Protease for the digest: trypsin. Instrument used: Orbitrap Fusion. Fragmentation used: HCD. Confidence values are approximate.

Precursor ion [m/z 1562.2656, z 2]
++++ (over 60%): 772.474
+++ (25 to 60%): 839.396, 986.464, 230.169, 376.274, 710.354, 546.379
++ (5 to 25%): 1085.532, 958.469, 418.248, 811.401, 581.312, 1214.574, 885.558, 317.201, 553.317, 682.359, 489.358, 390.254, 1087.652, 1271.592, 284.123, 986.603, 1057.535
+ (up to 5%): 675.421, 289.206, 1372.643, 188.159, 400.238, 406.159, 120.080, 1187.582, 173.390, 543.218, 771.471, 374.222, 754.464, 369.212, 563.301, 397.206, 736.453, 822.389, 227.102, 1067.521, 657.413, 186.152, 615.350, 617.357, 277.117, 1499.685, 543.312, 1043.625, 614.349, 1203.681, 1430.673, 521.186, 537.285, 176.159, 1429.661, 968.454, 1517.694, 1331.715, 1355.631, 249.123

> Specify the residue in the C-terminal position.
K (lysine).

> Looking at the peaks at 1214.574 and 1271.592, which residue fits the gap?
Subtraction gives 57.018, which matches the residue mass of glycine (G) (57.021).

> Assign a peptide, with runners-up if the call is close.
[TMT6plex]-STYEEFVEGTGSFEEDTTLPEGLK[TMT6plex] (confidence 0.99)

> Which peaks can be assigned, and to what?
y5+ 772.474, b5+ 839.396, b6+ 986.464, tag ion 230.169, y1+ 376.274, b4+ 710.354, y3+ 546.379, b7+ 1085.532, a6+ 958.469, b2+ 418.248, a5+ 811.401, b3+ 581.312, b8+ 1214.574, y6+ 885.558, b1+ 317.201, a3+ 553.317, a4+ 682.359, y2+ 489.358, a2+ 390.254, y8+ 1087.652, b9+ 1271.592, internal-PEG 284.123, y7+ 986.603, a7+ 1057.535, y4+ 675.421, a1+ 289.206, b10+ 1372.643, b2-H2O+ 400.238, internal-EEF 406.159, Imm-F 120.080, y5-H2O+ 754.464, b3-H2O+ 563.301, internal-LPEG 397.206, internal-PE 227.102, b7-H2O+ 1067.521, y4-H2O+ 657.413, internal-EF 277.117, b11+ 13C 1430.673, internal-FEED 521.186, b11+ 1429.661, b6-H2O+ 968.454, y10+ 1331.715, internal-EF-CO 249.123

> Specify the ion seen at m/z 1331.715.
m/z 1331.715 is y10+: the last 10 residues (EDTTLPEGLK), charge 1+.

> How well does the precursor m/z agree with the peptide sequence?
The m/z calculates to 1562.2685, so the error is -1.9 ppm.

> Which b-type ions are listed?
b1, b2, b3, b4, b5, b6, b7, b8, b9, b10 and b11.

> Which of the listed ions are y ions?
y1, y2, y3, y4, y5, y6, y7, y8 and y10.